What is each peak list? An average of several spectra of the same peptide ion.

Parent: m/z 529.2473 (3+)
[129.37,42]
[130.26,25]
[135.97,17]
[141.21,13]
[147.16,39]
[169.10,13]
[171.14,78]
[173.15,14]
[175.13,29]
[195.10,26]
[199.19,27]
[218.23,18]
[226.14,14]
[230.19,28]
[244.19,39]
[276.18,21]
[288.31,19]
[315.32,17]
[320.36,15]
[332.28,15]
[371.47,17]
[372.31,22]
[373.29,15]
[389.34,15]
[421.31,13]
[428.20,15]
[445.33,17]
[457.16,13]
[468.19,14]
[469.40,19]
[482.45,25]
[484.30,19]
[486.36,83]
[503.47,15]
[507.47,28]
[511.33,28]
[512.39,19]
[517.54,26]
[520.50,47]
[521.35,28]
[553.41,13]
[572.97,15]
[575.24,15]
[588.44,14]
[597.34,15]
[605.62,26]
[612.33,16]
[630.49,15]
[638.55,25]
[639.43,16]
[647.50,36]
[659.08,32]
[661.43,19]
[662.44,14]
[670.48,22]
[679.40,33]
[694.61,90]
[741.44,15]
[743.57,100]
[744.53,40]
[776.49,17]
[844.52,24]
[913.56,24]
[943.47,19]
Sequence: VVAGDC[Carbamidomethyl]AHESDINAK (prob. 99%)
Mods: carbamidomethylation on C6
Theoretical neutral mass: 1584.7202 Da
Intensity explained: 26%
Backbone bonds with an ion: 11 of 14
Order not shown by the fragments: C6-A7, S10-D11
Annotated peaks: [(694.61, "y13^2"), (171.14, "a2"), (147.16, "y1"), (647.50, "y6"), (659.08, "y12^2"), (199.19, "b2"), (913.56, "y8"), (218.23, "y2"), (445.33, "y4"), (776.49, "y7"), (572.97, "y10^2"), (332.28, "y3"), (630.49, "y11^2")]

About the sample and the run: In terms of species, the sample is from Zea mays. Frag. method: HCD. The fragment scans are low resolution (about ±0.5 m/z).